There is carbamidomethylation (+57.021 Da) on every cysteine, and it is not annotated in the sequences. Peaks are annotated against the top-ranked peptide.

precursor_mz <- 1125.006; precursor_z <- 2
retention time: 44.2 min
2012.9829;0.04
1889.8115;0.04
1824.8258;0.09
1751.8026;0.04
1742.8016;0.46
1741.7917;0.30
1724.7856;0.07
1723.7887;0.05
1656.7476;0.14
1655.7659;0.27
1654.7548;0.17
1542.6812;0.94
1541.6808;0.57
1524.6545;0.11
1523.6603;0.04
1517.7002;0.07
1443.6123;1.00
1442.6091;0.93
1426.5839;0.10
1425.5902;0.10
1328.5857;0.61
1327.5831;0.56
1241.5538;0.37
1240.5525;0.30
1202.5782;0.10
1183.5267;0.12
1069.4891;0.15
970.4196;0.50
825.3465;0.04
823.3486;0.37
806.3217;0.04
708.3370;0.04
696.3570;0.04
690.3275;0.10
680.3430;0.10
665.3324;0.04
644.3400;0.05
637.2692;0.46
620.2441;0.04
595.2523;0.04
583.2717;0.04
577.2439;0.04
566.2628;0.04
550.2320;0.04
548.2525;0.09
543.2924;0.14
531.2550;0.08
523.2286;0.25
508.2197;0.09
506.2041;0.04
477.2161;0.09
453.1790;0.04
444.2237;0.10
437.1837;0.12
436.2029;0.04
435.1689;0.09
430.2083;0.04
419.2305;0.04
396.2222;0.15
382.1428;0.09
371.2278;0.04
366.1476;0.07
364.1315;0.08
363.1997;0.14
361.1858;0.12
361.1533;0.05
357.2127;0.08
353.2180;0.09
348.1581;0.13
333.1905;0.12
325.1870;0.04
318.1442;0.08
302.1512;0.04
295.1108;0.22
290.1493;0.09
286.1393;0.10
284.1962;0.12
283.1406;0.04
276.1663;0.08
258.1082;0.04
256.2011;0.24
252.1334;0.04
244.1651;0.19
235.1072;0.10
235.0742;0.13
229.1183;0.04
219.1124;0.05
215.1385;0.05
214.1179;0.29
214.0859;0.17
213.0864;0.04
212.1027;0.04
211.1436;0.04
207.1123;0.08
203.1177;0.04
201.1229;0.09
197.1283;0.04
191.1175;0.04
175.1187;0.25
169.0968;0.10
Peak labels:
- y1, 175.12
- internal-AF-CO, 191.12
- internal-SL, 201.12
- b3, 214.12
- internal-AF, 219.11
- internal-M(ox)S, 235.07
- y2, 276.17
- internal-AAF, 290.15
- internal-FM(ox), 295.11
- a4, 333.19
- internal-M(ox)SL, 348.16
- b4, 361.19
- y3, 363.20
- internal-FM(ox)S-H2O, 364.13
- internal-AFM(ox), 366.15
- internal-FM(ox)S, 382.14
- internal-AAFM(ox), 437.18
- b5-CH4SO, 444.22
- internal-AFM(ox)S, 453.18
- y4-NH3, 506.20
- b5, 508.22
- y4, 523.23
- b6-CH4SO, 531.26
- b6-H2O, 577.24
- b6, 595.25
- y5-NH3, 620.24
- y5, 637.27
- b7-CH4SO, 644.34
- a7, 680.34
- b7-H2O, 690.33
- b7, 708.34
- y6-NH3, 806.32
- y6, 823.35
- y7, 970.42
- y8, 1069.49
- y9, 1183.53
- y10, 1240.55
- y10+i, 1241.55
- y11, 1327.58
- y11+i, 1328.59
- y12-NH3, 1425.59
- y12-NH3+i, 1426.58
- y12, 1442.61
- y12+i, 1443.61
- y13-H2O, 1523.66
- y13-NH3, 1524.65
- y13, 1541.68
- y13+i, 1542.68
- y14, 1654.75
- y14+i, 1655.77
- y15-H2O, 1723.79
- y15-H2O+i, 1724.79
- y15, 1741.79
- y15+i, 1742.80
- y16-CH4SO, 1824.83
Putative peptide: AAAFM(ox)SLVDSGNVFWNCSTR (very high)
Modifications: oxidation on M5 | Chemical formula: C97H145N27O31S2 | Share of listed intensity explained: 78% | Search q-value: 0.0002 | From protein: Gamma-glutamyl phosphate reductase (proA, A3DC22) | Residues: 346-365 | Protein's organism: Acetivibrio thermocellus | Precursor neutral mass: 2247.997 Da

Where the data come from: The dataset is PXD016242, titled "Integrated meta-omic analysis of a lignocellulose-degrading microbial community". Experimental condition: organism: SEM1b microbial consortium (Ruminiclostridium thermocellum, Coprothermobacter proteolyticus, Methanothermobacter thermautotrophicus and others); material: cells from culture; medium: spruce cellulose medium; time: 13 h. The protein sample was treated with trypsin for digestion. Fragmentation: HCD; instrument: Q Exactive.